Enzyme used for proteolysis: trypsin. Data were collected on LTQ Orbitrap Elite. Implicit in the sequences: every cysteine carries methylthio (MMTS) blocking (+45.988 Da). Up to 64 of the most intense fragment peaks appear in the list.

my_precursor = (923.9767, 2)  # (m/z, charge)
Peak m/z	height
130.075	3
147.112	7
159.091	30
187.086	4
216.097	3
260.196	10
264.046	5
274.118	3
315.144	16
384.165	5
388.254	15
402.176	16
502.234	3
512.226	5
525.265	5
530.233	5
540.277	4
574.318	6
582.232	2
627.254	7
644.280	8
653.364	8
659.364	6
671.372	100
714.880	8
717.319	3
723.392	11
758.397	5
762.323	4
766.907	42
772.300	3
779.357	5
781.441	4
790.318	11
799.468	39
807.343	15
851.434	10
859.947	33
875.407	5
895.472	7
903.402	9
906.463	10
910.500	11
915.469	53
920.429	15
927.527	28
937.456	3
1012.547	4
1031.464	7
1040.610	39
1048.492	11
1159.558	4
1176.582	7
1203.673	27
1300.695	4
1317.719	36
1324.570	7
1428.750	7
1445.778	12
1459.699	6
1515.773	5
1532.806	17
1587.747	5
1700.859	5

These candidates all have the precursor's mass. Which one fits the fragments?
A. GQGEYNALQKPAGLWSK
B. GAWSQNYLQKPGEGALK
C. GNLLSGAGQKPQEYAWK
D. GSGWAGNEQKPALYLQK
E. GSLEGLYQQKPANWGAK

B
Matched b and y fragment ions: 3 for A, 28 for B, 4 for C, 5 for D and 3 for E.

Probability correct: 0.99
Ions assigned: 147.112 [y1]; 159.091 [Imm-W]; 216.097 [internal SQ]; 260.196 [y2]; 274.118 [internal WS]; 315.144 [b3]; 384.165 [b4-H2O]; 388.254 [y4]; 402.176 [b4]; 512.226 [b5-H2O]; 525.265 [internal PGEGAL]; 530.233 [b5]; 574.318 [y6]; 627.254 [b6-NH3]; 644.280 [b6]; 653.364 [y7-H2O]; 659.364 [y12++]; 671.372 [y7]; 714.880 [y13-NH3++]; 723.392 [y13++]; 758.397 [y14-NH3++]; 766.907 [y14++]; 790.318 [b7-NH3]; 799.468 [y8]; 807.343 [b7]; 851.434 [y15-NH3++]; 859.947 [y15++]; 895.472 [y16++]; 903.402 [b8-NH3]; 910.500 [y9-NH3]; 915.469 [precursor-NH3++]; 920.429 [b8]; 927.527 [y9]; 1031.464 [b9-NH3]; 1040.610 [y10]; 1048.492 [b9]; 1159.558 [b10-NH3]; 1176.582 [b10]; 1203.673 [y11]; 1300.695 [y12-NH3]; 1317.719 [y12]; 1428.750 [y13-NH3]; 1445.778 [y13]; 1459.699 [b13]; 1515.773 [y14-NH3]; 1532.806 [y14]; 1587.747 [b15]; 1700.859 [b16]